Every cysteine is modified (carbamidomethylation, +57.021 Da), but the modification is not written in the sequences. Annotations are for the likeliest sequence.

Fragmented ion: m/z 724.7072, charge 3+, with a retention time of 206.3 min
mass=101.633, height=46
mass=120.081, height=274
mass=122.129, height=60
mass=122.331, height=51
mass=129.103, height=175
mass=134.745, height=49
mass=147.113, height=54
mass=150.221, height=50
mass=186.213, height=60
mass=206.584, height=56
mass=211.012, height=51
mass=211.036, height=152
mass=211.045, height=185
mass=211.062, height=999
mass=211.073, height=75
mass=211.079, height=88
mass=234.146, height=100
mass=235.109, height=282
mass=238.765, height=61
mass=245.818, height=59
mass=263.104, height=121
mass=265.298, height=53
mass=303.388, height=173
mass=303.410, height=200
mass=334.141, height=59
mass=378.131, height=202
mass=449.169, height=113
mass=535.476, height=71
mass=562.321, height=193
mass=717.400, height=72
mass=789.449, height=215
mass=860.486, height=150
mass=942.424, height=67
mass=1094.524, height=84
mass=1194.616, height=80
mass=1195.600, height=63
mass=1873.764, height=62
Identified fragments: y1 (147.113), y2 (234.146), y6 (562.321), y9 (789.449), y10 (860.486), b2 (263.104), b3 (378.131), b4 (449.169), b10 (1094.524), y1-H2O (129.103), a2 (235.109), int. FDA (334.141), F immonium (120.081)
Putative IDs:
1) DFDAVGFVKDFAAGGISAAVSK: probable, 90%
Elemental formula: C99H150N24O31
Calculated monoisotopic mass: 2171.0899 Da
Matched intensity: 41%
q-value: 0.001
Protein: ADP,ATP carrier protein (sesB, Q26365)
Location: 17-38
Species: Drosophila melanogaster
Residues the ladder does not order: D1-F2, V5-D10, F11-A12, G14-I16, S17-V20

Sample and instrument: Organism(s): Drosophila melanogaster. Proteins were digested with trypsin. Ion dissociation was performed by HCD.